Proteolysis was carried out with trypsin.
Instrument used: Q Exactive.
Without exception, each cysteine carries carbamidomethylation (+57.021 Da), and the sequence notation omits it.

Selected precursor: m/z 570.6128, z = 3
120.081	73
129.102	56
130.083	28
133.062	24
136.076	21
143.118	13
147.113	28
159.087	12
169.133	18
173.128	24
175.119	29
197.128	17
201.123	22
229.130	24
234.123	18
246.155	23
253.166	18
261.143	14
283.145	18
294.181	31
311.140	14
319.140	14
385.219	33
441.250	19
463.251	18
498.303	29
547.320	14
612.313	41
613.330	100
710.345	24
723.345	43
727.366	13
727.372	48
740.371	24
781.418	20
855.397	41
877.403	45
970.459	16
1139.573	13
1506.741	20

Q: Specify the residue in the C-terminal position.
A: Lysine [K].

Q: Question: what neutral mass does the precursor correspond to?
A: By the relation M = (m/z − 1.00728) × 3, M is 1708.817 Da.

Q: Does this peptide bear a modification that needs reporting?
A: No modifications to list.

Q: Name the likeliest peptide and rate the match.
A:
1) LRDLDNQDQGNFFK (confident)

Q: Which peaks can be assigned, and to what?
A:
120.081: immonium F
129.102: y1-H2O
147.113: y1
253.166: b2-NH3
294.181: y2
319.140: internal GNF
385.219: b3
441.250: y3
498.303: b4
612.313: y5
613.330: b5
710.345: b6-NH3
723.345: y6-NH3
727.372: b6
740.371: y6
855.397: y7
970.459: b8

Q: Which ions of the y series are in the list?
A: y1, y2, y3, y5, y6 and y7.

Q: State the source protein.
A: Peptidase M50 domain-containing protein (LOC112276841, A0A2K1IGR6, Physcomitrium patens), residues 136 to 149.

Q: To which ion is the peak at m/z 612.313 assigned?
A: The peak at m/z 612.313 belongs to y5, i.e. the last 5 residues (GNFFK), charge 1+.

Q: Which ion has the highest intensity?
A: The identity of the m/z 613.330 peak is b5: the first 5 residues (LRDLD), charge 1+.